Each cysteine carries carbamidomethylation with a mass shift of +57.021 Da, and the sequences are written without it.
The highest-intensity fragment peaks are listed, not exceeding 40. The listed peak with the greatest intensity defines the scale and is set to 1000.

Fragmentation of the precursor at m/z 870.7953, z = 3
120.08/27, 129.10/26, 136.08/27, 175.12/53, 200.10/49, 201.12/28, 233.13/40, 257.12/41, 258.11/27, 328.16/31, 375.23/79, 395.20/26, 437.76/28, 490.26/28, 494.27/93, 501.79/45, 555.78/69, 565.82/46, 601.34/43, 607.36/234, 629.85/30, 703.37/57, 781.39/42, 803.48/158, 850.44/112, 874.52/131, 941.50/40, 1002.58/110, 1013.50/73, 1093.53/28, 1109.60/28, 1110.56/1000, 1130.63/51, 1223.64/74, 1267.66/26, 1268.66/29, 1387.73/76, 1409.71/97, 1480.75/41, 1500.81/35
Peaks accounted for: imm F = 120.08, imm Y = 136.08, y1 = 175.12, AQ internal = 200.10, SI internal = 201.12, QQ internal = 257.12, AGE internal = 258.11, AQQ internal = 328.16, y3 = 375.23, b4 = 395.20, b9^2 = 437.76, y4 = 490.26, b5 = 494.27, b10^2 = 501.79, y9^2 = 555.78, b11^2 = 565.82, b12^2 = 601.34, b6 = 607.36, b13^2 = 629.85, y6 = 703.37, b8 = 803.48, y7 = 850.44, b9 = 874.52, b10 = 1002.58, y8 = 1013.50, y9-NH3 = 1093.53, y9 = 1110.56, b11 = 1130.63, y10 = 1223.64, b14 = 1387.73, y12 = 1409.71, y13 = 1480.75, b15 = 1500.81
Top candidate: AVSHVLPVAQQAGEIPYFNVDSIR
Assignment confidence: almost certain, 99%
PTMs: none
Chemical formula: C118H184N32O35
Precursor error: +1.5 ppm
From protein: T-complex protein 1 subunit theta (CCT8, P47079)
Residues: 185-208
Protein's organism: Saccharomyces cerevisiae
Stretches of unproven order: A1-H4, P7-V8, N19-V20, S22-I23

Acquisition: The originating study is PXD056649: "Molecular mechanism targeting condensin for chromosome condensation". Source organism: Saccharomyces cerevisiae. Sample conditions: material: recombinant full-length Sgo1 with condensin holo-complex; treatment: BS3 crosslinking; extract: gel band, GluC then trypsin digest. Protease for the digest: trypsin. Recorded on Orbitrap Fusion Lumos.